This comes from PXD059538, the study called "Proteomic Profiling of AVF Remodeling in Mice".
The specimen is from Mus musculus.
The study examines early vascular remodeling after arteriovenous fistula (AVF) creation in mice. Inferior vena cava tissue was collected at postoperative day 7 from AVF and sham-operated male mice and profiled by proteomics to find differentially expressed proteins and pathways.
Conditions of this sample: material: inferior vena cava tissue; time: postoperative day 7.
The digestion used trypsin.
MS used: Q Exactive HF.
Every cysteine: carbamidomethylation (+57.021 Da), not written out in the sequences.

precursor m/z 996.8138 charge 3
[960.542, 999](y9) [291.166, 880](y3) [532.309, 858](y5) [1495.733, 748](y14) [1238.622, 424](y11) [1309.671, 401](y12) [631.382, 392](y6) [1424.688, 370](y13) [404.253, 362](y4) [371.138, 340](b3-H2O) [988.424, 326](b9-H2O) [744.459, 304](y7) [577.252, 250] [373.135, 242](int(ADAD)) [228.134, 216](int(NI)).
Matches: {"EMQADGFNIFAIGVADADYSELVQIGSK": 0.90}
Elemental formula: C132H202N32O45S
Cleavages seen: 10 of 27
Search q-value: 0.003
Residues the ladder does not order: E1-V14, D18-Y19, S20-E21, G26-K28